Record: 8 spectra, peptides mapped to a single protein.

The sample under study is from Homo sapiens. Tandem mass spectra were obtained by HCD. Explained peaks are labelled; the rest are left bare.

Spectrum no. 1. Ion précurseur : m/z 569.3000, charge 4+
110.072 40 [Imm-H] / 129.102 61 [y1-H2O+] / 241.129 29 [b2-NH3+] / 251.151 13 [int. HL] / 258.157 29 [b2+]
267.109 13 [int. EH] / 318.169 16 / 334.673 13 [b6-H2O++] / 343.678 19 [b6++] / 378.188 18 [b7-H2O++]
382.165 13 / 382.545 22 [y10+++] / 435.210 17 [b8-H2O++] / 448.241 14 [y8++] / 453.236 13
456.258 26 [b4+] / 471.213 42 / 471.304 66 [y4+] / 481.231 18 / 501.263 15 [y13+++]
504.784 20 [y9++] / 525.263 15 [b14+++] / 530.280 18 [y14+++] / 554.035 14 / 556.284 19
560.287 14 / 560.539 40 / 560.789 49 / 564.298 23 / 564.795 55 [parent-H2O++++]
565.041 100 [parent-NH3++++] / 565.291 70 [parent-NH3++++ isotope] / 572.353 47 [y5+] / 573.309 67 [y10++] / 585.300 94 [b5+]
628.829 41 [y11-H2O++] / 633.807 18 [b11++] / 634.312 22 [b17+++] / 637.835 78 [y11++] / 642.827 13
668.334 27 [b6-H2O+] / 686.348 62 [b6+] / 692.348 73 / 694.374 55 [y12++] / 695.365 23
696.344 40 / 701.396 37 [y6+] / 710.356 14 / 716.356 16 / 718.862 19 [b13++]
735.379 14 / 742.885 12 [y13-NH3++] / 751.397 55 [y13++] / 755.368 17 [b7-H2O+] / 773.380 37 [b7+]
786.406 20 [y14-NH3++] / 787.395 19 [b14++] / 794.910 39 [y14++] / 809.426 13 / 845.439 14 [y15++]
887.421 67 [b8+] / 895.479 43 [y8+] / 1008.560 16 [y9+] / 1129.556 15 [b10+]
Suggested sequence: TRPTETSNLEHLGHETPRAK (0.90)

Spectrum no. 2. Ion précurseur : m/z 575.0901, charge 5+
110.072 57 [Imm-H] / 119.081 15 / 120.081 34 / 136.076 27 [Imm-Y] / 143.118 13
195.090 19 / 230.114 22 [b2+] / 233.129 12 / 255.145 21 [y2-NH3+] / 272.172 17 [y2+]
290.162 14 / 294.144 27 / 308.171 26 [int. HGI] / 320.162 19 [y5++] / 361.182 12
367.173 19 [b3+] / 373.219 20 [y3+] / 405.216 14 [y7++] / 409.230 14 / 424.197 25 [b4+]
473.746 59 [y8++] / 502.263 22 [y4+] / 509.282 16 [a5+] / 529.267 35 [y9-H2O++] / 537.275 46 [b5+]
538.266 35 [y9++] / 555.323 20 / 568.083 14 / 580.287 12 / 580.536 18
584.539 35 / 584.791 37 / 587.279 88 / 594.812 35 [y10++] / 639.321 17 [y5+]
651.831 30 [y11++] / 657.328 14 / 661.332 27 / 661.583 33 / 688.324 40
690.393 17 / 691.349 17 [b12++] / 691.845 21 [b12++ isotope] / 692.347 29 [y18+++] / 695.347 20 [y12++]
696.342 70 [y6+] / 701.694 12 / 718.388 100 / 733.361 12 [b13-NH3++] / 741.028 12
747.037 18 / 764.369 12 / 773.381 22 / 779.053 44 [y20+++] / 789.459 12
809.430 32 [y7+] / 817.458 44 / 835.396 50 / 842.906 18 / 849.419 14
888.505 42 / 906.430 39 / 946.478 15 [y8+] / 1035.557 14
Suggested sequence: TQHGIPYTRPTETSNLEHLGHETPR (0.99)

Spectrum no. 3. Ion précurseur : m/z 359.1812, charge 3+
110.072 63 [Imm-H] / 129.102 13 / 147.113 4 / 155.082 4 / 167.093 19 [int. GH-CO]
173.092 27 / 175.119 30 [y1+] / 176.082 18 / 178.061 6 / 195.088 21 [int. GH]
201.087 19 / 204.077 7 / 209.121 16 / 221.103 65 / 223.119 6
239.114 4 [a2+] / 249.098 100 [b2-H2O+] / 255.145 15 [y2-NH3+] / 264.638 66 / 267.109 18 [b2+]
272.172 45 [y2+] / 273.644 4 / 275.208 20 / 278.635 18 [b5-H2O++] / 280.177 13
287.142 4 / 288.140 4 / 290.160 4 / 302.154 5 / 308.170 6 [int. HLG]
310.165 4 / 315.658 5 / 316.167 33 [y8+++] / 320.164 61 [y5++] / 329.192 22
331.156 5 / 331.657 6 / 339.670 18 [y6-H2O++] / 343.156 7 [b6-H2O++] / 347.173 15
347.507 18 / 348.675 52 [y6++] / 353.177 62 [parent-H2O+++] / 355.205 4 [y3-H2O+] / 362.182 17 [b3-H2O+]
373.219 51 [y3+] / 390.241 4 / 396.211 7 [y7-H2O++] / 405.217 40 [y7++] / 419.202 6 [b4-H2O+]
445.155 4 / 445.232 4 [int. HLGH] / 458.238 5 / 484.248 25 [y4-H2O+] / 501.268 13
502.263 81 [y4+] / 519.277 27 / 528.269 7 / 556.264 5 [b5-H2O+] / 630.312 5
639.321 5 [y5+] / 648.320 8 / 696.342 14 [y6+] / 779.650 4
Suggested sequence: EHLGHETPR (0.99)

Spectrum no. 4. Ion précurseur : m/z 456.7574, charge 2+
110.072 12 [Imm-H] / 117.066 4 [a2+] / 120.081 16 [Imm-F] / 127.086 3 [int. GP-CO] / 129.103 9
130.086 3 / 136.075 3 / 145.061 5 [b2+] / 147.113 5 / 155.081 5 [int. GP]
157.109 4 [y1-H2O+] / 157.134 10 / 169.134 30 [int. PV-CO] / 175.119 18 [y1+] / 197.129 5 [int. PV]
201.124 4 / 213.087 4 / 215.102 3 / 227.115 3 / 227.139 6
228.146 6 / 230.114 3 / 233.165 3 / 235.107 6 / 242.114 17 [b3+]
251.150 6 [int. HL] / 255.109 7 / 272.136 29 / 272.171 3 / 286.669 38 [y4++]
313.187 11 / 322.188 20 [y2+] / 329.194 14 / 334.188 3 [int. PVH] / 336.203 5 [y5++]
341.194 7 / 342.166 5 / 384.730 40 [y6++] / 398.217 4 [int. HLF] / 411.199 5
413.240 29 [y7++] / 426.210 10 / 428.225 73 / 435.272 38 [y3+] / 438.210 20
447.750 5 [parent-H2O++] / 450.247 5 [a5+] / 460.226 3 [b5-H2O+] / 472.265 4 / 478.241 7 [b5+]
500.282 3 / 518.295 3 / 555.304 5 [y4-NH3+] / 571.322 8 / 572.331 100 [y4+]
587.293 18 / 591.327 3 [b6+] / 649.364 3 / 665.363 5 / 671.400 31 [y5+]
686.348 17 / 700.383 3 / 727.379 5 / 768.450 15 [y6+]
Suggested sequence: SGPVHLFR (0.99)

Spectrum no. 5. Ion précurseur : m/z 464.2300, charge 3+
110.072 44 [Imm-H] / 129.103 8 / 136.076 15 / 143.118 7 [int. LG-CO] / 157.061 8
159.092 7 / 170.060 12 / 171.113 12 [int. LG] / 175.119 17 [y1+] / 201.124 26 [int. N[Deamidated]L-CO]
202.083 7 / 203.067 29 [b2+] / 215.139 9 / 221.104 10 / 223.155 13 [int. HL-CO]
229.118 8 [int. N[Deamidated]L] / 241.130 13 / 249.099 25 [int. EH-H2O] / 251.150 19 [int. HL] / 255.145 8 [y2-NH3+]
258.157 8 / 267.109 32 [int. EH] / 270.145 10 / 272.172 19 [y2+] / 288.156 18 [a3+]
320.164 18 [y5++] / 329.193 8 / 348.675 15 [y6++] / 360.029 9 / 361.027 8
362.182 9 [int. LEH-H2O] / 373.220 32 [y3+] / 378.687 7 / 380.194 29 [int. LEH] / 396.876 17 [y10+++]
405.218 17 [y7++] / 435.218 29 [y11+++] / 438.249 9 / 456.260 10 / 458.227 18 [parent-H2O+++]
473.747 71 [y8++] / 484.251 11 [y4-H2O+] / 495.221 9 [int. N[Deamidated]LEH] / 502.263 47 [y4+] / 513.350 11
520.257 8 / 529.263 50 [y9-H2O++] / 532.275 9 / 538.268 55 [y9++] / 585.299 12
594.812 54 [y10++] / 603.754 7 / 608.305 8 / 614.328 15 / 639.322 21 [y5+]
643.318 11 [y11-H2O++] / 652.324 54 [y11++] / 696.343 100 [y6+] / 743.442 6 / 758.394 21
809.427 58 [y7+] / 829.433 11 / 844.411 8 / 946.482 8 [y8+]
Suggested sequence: SN[Deamidated]LEHLGHETPR (0.99)

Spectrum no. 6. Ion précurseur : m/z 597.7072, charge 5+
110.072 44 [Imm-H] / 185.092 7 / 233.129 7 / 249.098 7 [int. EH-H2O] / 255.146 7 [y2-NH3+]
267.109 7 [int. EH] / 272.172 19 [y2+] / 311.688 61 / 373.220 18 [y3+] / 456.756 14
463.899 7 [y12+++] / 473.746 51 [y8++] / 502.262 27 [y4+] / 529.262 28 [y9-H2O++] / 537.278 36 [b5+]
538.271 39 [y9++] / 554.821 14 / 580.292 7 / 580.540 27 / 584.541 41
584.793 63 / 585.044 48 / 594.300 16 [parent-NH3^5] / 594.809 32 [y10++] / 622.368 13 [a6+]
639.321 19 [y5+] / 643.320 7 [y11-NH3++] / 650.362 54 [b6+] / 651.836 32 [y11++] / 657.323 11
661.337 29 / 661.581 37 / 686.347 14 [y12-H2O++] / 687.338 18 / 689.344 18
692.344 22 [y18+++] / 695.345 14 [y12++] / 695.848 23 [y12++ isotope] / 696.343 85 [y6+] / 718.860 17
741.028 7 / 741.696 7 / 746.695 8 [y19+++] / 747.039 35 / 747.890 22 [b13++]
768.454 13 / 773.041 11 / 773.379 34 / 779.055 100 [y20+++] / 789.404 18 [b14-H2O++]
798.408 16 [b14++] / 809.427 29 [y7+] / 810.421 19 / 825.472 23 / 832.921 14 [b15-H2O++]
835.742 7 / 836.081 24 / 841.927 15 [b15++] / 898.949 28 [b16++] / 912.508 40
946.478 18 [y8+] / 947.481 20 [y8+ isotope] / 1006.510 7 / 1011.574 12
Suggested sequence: LTQHGIPYTRPTETSNLEHLGHETPR (0.99)

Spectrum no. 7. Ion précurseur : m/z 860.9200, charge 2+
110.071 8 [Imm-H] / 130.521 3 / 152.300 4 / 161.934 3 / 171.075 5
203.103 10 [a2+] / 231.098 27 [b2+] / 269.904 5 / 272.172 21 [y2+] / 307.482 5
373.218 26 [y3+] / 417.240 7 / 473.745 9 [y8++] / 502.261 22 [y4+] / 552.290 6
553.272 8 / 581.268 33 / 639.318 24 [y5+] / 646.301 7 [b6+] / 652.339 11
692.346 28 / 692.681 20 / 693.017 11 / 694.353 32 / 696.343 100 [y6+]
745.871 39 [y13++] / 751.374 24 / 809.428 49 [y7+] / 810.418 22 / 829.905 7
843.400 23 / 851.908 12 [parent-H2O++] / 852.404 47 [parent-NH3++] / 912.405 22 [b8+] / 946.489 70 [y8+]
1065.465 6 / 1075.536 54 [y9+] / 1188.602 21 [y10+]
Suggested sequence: TETSNLEHLGHETPR (0.99)

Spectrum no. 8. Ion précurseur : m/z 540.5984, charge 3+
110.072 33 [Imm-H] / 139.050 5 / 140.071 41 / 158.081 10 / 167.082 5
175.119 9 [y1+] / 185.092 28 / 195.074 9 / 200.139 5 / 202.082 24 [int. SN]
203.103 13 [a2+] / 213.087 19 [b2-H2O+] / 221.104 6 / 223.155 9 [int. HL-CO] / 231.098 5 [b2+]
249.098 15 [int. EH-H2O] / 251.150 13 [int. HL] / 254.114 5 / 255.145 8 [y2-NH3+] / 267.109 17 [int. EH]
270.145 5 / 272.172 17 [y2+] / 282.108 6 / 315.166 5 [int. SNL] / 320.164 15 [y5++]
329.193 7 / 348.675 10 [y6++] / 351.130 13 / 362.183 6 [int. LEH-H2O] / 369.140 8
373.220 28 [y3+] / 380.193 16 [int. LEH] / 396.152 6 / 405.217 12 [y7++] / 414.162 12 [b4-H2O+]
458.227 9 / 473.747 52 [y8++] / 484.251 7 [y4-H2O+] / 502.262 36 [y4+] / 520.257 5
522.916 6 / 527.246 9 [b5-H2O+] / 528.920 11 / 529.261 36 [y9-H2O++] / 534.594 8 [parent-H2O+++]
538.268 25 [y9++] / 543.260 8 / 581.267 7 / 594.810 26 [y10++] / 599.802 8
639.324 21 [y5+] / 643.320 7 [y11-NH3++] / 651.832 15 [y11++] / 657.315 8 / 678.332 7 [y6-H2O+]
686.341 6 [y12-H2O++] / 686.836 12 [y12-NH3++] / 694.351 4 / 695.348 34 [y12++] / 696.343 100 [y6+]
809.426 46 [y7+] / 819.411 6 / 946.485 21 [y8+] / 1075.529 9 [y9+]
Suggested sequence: ETSNLEHLGHETPR (0.99)

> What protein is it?
N-acetylglucosamine-1-phosphotransferase subunit gamma (GNPTG, Q9UJJ9).

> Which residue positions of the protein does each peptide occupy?
SGPVHLFR (59-66), LTQHGIPYTRPTETSNLEHLGHETPR (263-288), TQHGIPYTRPTETSNLEHLGHETPR (264-288), TRPTETSNLEHLGHETPRAK (271-290), TETSNLEHLGHETPR (274-288), ETSNLEHLGHETPR (275-288), SNLEHLGHETPR (277-288), EHLGHETPR (280-288).

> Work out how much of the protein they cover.
They cover 36 of 305 residues (12%).